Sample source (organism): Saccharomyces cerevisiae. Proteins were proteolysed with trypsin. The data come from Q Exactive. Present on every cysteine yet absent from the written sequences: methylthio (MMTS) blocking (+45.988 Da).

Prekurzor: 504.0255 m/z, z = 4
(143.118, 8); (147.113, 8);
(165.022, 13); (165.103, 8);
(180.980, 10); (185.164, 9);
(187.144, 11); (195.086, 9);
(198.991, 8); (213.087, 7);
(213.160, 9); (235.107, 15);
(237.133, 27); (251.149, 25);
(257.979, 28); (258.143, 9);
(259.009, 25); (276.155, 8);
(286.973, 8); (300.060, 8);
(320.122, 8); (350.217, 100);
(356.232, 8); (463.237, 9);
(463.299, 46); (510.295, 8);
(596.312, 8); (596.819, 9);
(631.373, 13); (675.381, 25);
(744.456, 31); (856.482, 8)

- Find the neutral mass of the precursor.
  M = (m/z − 1.00728) × 4 = 2012.073 Da.

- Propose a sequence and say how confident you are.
  LVHIPDFGDFQLNKIEK
Conf.: confident

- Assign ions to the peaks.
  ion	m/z
y1	147.113
y2	276.155
y5	631.373
y6	744.456
y8 2+	510.295
y10 2+	596.312
b2	213.160
b3	350.217
b4	463.299
b6	675.381
y2-H2O	258.143
a2	185.164
internal-PD	213.087
internal-VH	237.133
internal-HI	251.149
internal-DFG	320.122
y10 2+ M+1	596.819

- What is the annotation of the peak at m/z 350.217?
  mz=350.217; ion=b3; description=the first 3 residues (LVH), charge 1+

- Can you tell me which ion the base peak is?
  The peak at m/z 350.217 is b3: the first 3 residues (LVH), charge 1+.